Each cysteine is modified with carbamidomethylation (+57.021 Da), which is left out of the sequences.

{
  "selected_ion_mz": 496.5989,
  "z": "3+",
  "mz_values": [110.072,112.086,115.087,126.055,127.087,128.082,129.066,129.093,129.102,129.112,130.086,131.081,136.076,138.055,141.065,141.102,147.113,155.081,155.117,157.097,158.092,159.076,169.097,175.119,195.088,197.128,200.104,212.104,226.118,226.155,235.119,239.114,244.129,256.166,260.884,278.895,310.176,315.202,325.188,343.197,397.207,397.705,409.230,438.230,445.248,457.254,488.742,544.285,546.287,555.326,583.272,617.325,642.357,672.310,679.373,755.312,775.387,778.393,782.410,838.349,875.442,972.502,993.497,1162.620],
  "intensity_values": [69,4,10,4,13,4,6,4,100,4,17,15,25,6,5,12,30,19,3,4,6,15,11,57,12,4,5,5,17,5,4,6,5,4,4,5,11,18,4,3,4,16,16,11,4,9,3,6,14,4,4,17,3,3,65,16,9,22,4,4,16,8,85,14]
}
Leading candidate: KAAAAAASASAASGSPAK - fairly confident
Molecular formula: C61H106N20O23; Bonds covered: 7 of 17; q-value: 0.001; Protein: Late histone H1-like (LOC118278895, A0A9R0DHV2); Residues: 158-175; Stretches of unproven order: K1-A7, S10-A11, S13-S15, P16-A17
Fragment matches: y1-H2O (129.102); y1 (147.113); y3 (315.202); y1-NH3 (130.086); y7 (617.325); y6 (546.287); b3-H2O^2 (127.087); y9 (775.387); b4-NH3 (325.188); b7 (555.326); b10-H2O (782.410); b8 (642.357)

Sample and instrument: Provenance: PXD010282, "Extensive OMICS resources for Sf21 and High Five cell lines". Species in the dataset: Spodoptera frugiperda and Trichoplusia ni. Recorded for this sample: strain: Sf21; material: cells; extract: tryptic peptides, high pH reversed-phase prefractionated; method: MaxQuant Andromeda peak list, HCD FTMS. Proteolytic enzyme: trypsin. Where isotope peaks gave a fragment's charge, it was converted to its singly charged m/z.